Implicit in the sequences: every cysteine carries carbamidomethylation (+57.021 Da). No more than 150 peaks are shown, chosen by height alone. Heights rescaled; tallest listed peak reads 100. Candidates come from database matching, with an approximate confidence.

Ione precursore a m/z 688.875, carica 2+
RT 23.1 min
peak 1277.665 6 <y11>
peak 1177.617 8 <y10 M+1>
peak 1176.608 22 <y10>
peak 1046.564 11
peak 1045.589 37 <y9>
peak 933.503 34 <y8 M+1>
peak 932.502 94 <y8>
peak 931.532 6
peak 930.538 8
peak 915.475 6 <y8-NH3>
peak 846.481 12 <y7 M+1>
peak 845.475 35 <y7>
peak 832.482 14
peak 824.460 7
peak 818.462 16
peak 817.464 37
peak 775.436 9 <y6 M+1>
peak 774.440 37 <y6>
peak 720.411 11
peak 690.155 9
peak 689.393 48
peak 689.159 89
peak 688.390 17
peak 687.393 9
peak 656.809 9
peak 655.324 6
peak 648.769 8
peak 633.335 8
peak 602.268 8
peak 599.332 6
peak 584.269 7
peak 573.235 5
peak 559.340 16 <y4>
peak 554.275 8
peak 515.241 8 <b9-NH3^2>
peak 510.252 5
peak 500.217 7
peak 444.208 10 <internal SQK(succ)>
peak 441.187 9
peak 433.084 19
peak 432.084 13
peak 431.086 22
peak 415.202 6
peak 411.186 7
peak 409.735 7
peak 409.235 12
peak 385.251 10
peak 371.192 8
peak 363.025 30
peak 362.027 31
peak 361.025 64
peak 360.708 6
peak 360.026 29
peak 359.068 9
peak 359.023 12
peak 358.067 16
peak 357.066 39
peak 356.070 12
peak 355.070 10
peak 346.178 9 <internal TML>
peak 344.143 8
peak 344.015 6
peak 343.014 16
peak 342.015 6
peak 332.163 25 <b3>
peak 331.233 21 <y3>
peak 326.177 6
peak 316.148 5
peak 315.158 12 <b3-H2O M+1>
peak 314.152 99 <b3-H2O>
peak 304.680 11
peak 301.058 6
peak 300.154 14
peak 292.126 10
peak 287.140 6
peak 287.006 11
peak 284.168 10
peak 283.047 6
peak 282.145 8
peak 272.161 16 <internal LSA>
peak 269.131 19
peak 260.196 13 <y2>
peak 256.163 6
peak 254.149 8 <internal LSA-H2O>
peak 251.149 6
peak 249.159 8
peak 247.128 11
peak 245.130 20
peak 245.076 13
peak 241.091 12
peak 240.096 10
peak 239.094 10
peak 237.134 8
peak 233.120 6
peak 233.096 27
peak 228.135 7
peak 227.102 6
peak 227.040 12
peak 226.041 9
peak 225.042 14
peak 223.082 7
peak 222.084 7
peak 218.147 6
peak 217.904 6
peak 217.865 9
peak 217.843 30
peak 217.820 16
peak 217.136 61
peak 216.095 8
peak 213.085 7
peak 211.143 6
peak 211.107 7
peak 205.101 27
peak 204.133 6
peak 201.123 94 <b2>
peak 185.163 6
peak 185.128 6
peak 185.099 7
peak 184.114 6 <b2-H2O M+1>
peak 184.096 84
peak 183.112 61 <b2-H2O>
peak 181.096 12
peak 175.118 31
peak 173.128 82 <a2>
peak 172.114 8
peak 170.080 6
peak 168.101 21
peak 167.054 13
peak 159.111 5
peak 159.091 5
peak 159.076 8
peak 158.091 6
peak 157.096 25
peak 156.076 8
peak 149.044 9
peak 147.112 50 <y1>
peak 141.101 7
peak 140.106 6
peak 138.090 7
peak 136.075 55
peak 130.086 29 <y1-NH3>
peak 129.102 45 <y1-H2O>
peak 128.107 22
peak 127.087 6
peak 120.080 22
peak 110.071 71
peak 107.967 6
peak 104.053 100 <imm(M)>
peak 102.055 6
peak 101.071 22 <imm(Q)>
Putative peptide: VTMLSASQK(succ)ALK [high]
Modifications: succinylation on K9
Formula: C59H105N15O20S
Calculated monoisotopic mass: 1375.7381 Da
Share of listed intensity explained: 37%
Cleavages seen: 10 of 11
Species: Mus musculus
Measured neutral mass: 1375.735 Da
Cleavage: one end was not made by the enzyme

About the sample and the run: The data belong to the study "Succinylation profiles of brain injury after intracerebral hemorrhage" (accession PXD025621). Species of origin: Mus musculus. Sample conditions: strain: C57BL/6; material: brain tissue; treatment: sham (saline injection); time: 3 days after surgery; extract: succinyllysine-enriched peptides. Digestion enzyme: trypsin. These are HCD spectra acquired on Q Exactive HF.